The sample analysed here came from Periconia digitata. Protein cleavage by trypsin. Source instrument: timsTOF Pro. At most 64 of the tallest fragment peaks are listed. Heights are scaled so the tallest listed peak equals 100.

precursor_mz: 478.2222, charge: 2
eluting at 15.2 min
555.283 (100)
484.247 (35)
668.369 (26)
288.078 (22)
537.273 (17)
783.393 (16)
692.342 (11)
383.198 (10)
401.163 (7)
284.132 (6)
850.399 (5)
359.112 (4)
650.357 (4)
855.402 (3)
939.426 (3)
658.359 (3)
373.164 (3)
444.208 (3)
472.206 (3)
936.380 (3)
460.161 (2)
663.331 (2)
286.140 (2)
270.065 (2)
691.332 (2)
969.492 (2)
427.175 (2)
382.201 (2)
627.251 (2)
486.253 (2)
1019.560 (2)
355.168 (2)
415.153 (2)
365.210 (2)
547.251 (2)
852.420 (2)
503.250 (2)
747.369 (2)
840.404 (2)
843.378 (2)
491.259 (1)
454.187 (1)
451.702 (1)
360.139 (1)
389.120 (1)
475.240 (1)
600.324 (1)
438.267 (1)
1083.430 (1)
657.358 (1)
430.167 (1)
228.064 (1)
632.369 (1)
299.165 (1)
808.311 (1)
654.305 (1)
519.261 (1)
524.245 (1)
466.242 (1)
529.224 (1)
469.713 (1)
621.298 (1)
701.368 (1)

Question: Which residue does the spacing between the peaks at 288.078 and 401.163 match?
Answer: Gap 113.085: leucine or isoleucine (L/I), residue mass 113.084.

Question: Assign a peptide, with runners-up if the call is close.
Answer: DGDIATVAGH [very strong]

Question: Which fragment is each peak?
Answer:
270.065  b3-H2O
284.132  y3
288.078  b3
383.198  y4
401.163  b4
444.208  a5
454.187  b5-H2O
466.242  y5-H2O
469.713  p-NH3++
472.206  b5
484.247  y5
537.273  y6-H2O
555.283  y6
650.357  y7-H2O
654.305  b7-H2O
668.369  y7
783.393  y8
840.404  y9

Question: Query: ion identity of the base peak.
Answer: m/z 555.283, ion y6, the last 6 residues (ATVAGH), charge 1+.

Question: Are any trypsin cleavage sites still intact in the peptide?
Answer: No.